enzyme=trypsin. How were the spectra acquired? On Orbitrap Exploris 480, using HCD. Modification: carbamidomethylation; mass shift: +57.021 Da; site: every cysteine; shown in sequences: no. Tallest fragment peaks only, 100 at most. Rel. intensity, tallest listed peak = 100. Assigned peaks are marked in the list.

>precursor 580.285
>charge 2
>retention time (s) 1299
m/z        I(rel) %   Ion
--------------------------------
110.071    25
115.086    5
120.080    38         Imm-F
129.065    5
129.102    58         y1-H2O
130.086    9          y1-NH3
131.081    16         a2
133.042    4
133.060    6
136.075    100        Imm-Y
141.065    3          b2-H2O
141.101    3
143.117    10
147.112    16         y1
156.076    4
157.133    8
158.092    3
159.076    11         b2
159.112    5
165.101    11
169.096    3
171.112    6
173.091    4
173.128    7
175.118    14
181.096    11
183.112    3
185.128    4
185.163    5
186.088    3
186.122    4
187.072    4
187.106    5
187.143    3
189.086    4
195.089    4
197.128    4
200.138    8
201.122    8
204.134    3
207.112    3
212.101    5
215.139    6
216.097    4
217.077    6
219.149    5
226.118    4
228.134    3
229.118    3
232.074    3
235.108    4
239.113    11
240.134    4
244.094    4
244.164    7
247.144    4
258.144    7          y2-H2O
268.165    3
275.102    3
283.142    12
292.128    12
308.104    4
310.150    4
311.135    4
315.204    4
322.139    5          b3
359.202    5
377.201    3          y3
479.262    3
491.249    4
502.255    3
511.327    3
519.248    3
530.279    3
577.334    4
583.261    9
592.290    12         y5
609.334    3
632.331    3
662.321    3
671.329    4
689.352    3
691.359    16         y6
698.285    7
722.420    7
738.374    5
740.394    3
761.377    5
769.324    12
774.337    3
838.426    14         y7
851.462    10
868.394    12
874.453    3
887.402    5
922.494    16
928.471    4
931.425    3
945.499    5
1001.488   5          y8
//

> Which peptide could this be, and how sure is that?
SAYFVTNTEK
ID confidence: near certain
Competing matches: nothing close